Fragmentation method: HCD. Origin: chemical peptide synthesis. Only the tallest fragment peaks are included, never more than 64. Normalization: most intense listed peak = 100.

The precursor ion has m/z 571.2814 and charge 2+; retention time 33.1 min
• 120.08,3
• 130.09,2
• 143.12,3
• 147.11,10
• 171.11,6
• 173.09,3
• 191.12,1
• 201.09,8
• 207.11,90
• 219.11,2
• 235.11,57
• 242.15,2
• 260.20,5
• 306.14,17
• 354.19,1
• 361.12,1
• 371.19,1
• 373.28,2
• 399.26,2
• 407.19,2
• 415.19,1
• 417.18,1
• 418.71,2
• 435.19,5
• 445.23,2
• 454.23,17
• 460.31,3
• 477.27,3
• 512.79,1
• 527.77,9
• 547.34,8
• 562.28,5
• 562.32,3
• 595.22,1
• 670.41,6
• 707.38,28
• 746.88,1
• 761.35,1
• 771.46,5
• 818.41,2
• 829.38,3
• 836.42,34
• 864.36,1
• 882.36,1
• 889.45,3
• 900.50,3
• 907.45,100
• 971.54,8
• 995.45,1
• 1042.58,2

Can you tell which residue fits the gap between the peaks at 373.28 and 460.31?
Peak-to-peak difference 87.03; matches serine (S), residue mass 87.03.

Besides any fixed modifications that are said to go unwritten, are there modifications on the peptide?
Reportable modification: yes; carbamidomethylation on C5.

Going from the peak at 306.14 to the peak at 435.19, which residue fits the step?
With a residue mass of 129.04, glutamate (E) matches the gap of 129.05.

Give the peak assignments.
y1 = 147.11; y2 = 260.20; y3 = 373.28; y4 = 460.31; y5 = 547.34; y6 = 707.38; y6++ = 354.19; y7 = 836.42; y7++ = 418.71; y8 = 907.45; y8++ = 454.23; y9++ = 527.77; b2 = 235.11; b3 = 306.14; b4 = 435.19; b5 = 595.22; b8 = 882.36; b9 = 995.45; y1-NH3 = 130.09; y7-H2O = 818.41; y8-H2O = 889.45; y8-H2O++ = 445.23; b4-H2O = 417.18; b8-H2O = 864.36; a2 = 207.11; a4 = 407.19; precursor-H2O++ = 562.28; internal AE-CO = 173.09; internal FA-CO = 191.12; internal AE = 201.09; internal FA = 219.11; internal AEC(+57.02) = 361.12; immonium F = 120.08

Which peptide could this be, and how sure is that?
SFAEC(+57.02)SSLIK (secure, 99%)